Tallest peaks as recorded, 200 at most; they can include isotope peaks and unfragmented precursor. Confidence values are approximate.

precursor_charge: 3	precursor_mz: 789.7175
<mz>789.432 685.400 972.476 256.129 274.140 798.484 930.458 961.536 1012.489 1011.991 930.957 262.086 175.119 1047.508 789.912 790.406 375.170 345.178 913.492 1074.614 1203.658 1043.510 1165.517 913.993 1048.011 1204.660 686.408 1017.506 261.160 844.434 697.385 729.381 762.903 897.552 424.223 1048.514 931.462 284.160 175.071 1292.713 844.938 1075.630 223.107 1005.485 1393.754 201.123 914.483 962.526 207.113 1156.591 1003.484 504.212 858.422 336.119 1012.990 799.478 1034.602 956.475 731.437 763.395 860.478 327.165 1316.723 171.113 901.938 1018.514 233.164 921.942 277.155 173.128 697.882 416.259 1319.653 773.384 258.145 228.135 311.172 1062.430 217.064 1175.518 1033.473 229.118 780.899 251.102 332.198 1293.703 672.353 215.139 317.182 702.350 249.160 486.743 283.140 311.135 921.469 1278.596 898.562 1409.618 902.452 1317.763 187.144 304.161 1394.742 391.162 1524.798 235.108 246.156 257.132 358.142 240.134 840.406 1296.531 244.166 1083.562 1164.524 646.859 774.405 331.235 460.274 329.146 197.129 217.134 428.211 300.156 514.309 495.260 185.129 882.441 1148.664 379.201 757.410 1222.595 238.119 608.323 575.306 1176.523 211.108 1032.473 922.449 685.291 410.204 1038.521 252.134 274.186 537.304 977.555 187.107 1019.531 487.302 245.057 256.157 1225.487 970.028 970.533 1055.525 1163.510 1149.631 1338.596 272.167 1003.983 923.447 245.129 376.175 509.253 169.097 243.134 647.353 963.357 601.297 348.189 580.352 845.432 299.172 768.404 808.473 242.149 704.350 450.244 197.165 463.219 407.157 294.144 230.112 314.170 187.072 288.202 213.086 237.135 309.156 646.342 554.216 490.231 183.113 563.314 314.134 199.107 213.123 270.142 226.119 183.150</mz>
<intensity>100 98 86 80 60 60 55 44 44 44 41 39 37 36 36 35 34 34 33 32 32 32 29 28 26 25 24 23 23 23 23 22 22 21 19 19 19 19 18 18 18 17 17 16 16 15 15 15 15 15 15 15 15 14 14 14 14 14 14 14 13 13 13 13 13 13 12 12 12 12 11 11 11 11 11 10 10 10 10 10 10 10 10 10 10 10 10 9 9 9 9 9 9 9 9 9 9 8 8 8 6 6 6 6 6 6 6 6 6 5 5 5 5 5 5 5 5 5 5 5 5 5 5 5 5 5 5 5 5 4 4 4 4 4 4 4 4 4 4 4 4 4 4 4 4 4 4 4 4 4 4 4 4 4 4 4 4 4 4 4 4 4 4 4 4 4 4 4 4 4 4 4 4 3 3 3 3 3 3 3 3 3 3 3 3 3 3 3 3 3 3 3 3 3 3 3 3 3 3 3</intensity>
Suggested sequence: SSVAYGDYMTGSNHVLPTAGLAR
Reliability: confident, 99%
Mods: none | Formula: C102H159N29O34S | Calculated mass: 2366.1325 Da | Error: -0.8 ppm | Intensity explained: 41% | Bonds covered: 17 of 22 | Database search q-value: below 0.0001 | Species: Myxococcus xanthus
Assignments: y1 at 175.12; y2 at 246.16; y4 at 416.26; y5 at 487.30; y7 at 685.40; y8 at 798.48; y9 at 897.55; y10 at 1034.60; y11 at 1148.66; y13 at 1292.71; y13++ at 646.86; y14 at 1393.75; y14++ at 697.39; y15 at 1524.80; y15++ at 762.90; y16++ at 844.43; y18++ at 930.46; y19++ at 1011.99; y20++ at 1047.51; b2 at 175.07; b3 at 274.14; b4 at 345.18; y18-NH3++ at 921.94; y19-NH3++ at 1003.48; b3-H2O at 256.13; b4-H2O at 327.17; b5-H2O at 490.23; a4 at 317.18; int(SV-H2O) at 169.10; int(VA) at 171.11; int(LA) at 185.13; int(SV) at 187.11; int(PT) at 199.11; int(AY-CO) at 207.11; int(TAG) at 230.11; int(AY) at 235.11; int(HV) at 237.14; int(SVA-H2O) at 240.13; int(AGL) at 242.15; int(SVA) at 258.15; int(YGD) at 336.12; int(AYGD) at 407.16; b3-H2O 13C at 257.13; y7 13C at 686.41; y14++ 13C at 697.88; y16++ 13C at 844.94; y16++ 13C2 at 845.43; y9 13C at 898.56; y18-NH3++ 13C at 922.45; y18++ 13C at 930.96; y18++ 13C2 at 931.46; y19-NH3++ 13C at 1003.98; y19++ 13C at 1012.49; y19++ 13C2 at 1012.99; y20++ 13C at 1048.01; y20++ 13C2 at 1048.51

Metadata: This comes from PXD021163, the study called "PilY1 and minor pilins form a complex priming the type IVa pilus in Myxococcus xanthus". The sample was sourced from Myxococcus xanthus DK 1622. The sample: strain: DK1622 derivative. Peptides were generated by digestion with trypsin. MS instrument: Q Exactive.